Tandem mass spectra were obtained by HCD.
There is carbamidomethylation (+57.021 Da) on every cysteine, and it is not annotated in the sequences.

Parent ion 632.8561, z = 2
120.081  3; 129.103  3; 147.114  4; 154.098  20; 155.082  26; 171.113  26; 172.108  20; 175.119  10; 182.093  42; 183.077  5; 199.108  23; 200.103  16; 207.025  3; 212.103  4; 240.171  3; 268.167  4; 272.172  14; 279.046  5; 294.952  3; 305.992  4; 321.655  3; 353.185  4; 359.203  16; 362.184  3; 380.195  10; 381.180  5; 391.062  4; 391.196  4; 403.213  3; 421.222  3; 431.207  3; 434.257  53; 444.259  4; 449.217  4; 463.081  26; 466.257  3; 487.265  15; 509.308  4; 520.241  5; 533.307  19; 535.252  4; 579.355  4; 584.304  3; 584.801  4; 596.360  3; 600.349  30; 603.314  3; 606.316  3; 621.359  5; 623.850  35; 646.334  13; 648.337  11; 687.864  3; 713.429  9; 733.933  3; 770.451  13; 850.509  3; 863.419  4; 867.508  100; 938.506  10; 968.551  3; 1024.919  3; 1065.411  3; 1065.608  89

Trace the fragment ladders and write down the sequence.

Precursor (2+) at m/z 632.8561: neutral mass 1263.698 Da.

y ions: C-terminus first, starting mass water plus a proton (19.018):
y1 175.119: +156.101 = R
y2 272.172: +97.053 = P
y3 359.203: +87.031 = S
y4 487.265: +128.062 = Q
y5 600.349: +113.084 = L/I
y6 713.429: +113.080 = L/I
y7 770.451: +57.022 = G
y8 867.508: +97.057 = P
y9 968.551: +101.043 = T
y10 1065.608: +97.057 = P
Last y -> MH+ (whole peptide): 199.10 = a gap, perhaps A + Q

Partial sequence: {199.10}PTPGLLQSPR. Each L may be isoleucine.

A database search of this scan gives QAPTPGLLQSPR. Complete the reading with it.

199.10 = QA (calculated 199.096)
Total: 1263.694 Da calculated, 1263.698 Da from the precursor.

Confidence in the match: confident
Identified fragments:
  155.08 internal-PG
  171.11 internal-GL
  172.11 a2
  175.12 y1
  182.09 b2-H2O
  183.08 b2-NH3
  199.11 internal-PT
  200.10 b2
  268.17 internal-PGL
  272.17 y2
  353.19 internal-PTPG
  359.20 y3
  380.20 b4-H2O
  381.18 b4-NH3
  434.26 y8^2
  487.27 y4
  509.31 internal-PGLLQ
  533.31 y10^2
  535.25 b6-NH3
  579.36 internal-PTPGLL
  600.35 y5
  623.85 precursor-H2O^2
  648.34 b7-NH3
  713.43 y6
  770.45 y7
  867.51 y8
  968.55 y9
  1065.61 y10